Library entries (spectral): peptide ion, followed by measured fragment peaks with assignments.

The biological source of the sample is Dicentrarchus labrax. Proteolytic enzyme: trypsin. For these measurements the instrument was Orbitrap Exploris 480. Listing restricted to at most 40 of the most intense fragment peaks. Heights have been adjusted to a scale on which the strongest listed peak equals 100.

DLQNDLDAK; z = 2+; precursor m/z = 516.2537
120.081:17
129.102:29 = y1-H2O
130.086:5 = y1-NH3
133.043:10
136.076:6
147.113:12 = y1
166.052:16
183.113:7
197.129:8
199.108:26
199.180:5
201.123:100 = a2
215.139:32
218.150:28 = y2
229.118:13 = b2
243.134:9
244.166:8
254.150:5
257.139:8
263.106:37
268.107:11
285.135:32
331.196:5
333.175:13 = y3
393.193:5 = y7-H2O²⁺
446.262:8 = y4
448.198:5
560.305:12
561.300:22
568.236:6 = b5-H2O
569.224:5 = b5-NH3
586.241:6 = b5
673.390:12
674.390:17
675.325:28 = y6
785.380:7 = y7-H2O
786.351:23 = y7-NH3
787.504:12
788.494:6
803.389:20 = y7
Conf.: secure, 99%

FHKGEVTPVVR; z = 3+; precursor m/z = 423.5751
120.081:27 = imm(F)
129.102:29
147.113:6
166.062:6
169.133:7 = internal PV-CO
173.128:4 = internal VT-CO
175.119:21 = y1
183.113:4 = internal VT-H2O
185.165:9
197.128:6 = internal PV
201.123:5 = internal VT
235.658:39 = y4²⁺
262.152:5
274.187:11 = y2
285.134:17 = b2
286.147:4
327.174:4
329.194:10
335.687:26
373.257:16 = y3
377.207:5
377.701:6
386.209:14
391.205:4 = b7-H2O²⁺
428.262:9
453.284:7 = y4-NH3
470.309:100 = y4
527.340:4
530.278:7
543.290:6
553.309:4
571.362:9 = y5
599.295:8 = b5
648.338:7
682.337:4
698.365:7 = b6
700.341:9
802.412:4
856.493:4 = y8
931.442:6
Conf.: secure, 99%

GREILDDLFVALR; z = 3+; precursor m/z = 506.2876
120.081:89 = imm(F)
129.102:7
136.075:5
149.045:14
150.045:7
157.134:5
167.056:16
168.057:6
169.052:7
175.119:26 = y1
201.123:8
219.149:11 = internal FV-CO
247.143:5 = internal FV
248.161:7
271.176:12 = y2-NH3
283.048:8
288.203:8 = y2
299.062:15
300.062:20
301.060:27
302.059:20
346.974:7
359.240:54 = y3
361.024:5
400.985:6
401.987:6
416.034:6
417.034:10
418.035:24
419.995:12
420.993:7
456.256:13 = b4
458.308:76 = y4
569.338:11 = b5
605.377:68 = y5
684.369:14 = b6
727.405:5
799.394:100 = b7
912.477:36 = b8
1059.539:9 = b9
Conf.: secure, 99%